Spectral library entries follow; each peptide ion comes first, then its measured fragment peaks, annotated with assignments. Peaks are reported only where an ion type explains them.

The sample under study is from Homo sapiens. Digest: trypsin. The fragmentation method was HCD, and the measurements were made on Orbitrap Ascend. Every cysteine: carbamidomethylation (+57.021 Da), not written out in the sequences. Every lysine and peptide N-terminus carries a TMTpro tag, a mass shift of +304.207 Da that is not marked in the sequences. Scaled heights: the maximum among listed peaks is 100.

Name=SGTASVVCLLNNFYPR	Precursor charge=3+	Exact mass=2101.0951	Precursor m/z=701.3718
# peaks
175.12,34 [y1];
255.14,24 [y2-NH3];
272.17,62 [y2];
435.23,41 [y3];
550.31,35 [b3];
621.35,46 [b4];
690.37,81 [b5-H2O];
708.38,100 [b5];
789.44,32 [b6-H2O];
807.45,80 [b6];
810.39,64 [y6];
906.52,77 [b7];
923.47,59 [y7];
1036.56,40 [y8];
1196.59,53 [y9];
1197.59,54 [y9 iso1]
$$$$
ID confidence: 99%

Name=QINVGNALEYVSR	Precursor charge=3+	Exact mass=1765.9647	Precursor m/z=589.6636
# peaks
175.12,16 [y1];
262.15,14 [y2];
305.22,9 [intact tag];
406.20,10 [int(LEY)];
433.27,100 [b1];
524.28,28 [y4];
546.36,45 [b2];
653.33,54 [y5];
660.40,99 [b3];
759.47,19 [b4];
766.41,45 [y6];
816.49,10 [b5];
837.45,25 [y7];
951.49,27 [y8];
1008.51,61 [y9];
1107.58,12 [y10]
$$$$
ID confidence: 99%